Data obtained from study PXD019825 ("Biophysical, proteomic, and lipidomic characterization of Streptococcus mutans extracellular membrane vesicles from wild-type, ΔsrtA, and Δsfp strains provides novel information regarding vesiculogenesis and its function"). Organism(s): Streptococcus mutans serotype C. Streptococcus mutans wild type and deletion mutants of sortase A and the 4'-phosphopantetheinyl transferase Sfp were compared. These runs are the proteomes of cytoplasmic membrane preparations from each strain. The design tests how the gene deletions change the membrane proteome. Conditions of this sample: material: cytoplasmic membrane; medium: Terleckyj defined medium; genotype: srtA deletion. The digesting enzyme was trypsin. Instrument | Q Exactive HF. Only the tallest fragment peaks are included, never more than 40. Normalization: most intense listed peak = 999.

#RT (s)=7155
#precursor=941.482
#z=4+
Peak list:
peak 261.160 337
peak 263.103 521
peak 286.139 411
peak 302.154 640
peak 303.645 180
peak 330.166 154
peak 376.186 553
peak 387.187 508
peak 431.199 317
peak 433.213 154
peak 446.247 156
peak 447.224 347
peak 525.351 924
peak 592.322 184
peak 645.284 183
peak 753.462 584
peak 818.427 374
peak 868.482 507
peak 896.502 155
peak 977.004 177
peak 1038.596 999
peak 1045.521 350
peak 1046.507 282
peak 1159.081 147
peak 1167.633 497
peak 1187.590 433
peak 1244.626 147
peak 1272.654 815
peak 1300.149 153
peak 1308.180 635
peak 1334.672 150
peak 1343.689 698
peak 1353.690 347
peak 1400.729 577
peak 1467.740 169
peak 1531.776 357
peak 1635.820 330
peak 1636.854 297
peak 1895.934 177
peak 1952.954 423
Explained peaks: 261.160 internal FL; 263.103 internal DF; 286.139 internal GID; 302.154 b3+; 330.166 internal VET; 376.186 internal IDF; 387.187 internal VETG; 431.199 b4+; 447.224 internal DFLA; 525.351 y4+; 753.462 y6+; 818.427 y14++; 868.482 y7+; 977.004 y17++; 1038.596 y9+; 1045.521 y18++; 1159.081 y20++; 1167.633 y10+; 1187.590 y21++; 1272.654 y23++; 1308.180 y24++; 1334.672 y25-H2O++; 1343.689 y25++; 1353.690 y11+; 1467.740 y12+; 1635.820 y14+; 1895.934 y16+; 1952.954 y17+
Top hit: AMVETGIDFLAAGIGNIHGPYPANWEGLDLDHLKK
Estimated probability: 99%
Modified residues: none
Cleavages seen: 18 of 34
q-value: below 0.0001
Protein's organism: Streptococcus mutans
Residues the ladder does not order: A1-V3, T5-L10, G13-I14, N16-I17, P20-Y21, P22-A23, G27-L28, L30-D31, H32-K35